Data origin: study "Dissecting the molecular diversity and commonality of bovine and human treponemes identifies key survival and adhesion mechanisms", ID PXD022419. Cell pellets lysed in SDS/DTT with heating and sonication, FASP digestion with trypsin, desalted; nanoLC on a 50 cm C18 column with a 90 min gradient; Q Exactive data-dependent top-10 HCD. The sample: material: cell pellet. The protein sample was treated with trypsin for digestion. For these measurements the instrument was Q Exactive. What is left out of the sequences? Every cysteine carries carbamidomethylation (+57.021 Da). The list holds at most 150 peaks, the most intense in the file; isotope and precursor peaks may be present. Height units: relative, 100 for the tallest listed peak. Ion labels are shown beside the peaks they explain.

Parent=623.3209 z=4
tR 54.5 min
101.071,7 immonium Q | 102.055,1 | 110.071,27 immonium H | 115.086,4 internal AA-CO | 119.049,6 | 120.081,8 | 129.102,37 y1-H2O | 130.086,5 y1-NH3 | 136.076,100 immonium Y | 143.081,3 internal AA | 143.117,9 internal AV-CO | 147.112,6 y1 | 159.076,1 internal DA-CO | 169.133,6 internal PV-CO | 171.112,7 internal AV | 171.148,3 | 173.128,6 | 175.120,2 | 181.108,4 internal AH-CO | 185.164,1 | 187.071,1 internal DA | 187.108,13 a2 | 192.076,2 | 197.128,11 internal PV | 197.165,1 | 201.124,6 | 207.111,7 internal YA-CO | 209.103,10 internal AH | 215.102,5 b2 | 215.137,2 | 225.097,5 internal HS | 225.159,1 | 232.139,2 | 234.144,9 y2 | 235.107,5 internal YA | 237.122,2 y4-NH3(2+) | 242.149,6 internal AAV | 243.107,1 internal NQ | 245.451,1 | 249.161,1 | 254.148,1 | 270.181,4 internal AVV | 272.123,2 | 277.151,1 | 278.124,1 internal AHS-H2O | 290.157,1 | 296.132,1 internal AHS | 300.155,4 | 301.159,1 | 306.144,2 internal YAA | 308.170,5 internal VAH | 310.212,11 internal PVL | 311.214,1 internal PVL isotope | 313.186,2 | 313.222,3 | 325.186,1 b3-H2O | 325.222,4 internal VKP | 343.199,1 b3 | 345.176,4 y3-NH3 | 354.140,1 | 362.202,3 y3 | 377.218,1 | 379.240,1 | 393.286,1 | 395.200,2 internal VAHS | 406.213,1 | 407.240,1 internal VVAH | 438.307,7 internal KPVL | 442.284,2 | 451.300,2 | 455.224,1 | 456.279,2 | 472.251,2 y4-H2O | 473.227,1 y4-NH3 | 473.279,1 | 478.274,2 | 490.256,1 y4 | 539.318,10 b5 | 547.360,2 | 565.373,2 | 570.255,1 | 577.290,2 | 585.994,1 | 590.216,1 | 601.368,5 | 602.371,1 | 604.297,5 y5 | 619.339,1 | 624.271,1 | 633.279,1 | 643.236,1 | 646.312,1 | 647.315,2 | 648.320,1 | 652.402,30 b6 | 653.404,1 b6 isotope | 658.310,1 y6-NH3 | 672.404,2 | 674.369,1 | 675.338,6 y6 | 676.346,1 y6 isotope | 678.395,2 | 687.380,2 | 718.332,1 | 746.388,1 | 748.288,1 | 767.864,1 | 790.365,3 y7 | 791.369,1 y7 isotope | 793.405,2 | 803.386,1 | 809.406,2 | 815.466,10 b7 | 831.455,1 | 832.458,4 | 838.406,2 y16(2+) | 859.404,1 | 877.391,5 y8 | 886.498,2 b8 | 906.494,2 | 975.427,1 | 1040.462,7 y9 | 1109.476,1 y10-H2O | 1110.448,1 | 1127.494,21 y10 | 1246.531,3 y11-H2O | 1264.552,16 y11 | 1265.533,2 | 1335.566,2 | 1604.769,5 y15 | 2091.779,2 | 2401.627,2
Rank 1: DVKPVLYAAVVAHSYSDANQQSK, 99%
Modifications: none; Calculated monoisotopic mass: 2489.2551 Da; Precursor error: -0.2 ppm; Share of listed intensity explained: 78%; Cleavages seen: 17 of 22; From protein: Phosphoribosyltransferase domain-containing protein (HMPREF9195_02090, A0AA87TE91); Residues: 56-78; Order taken from the database: D1-V2, P4-V5, A9-A12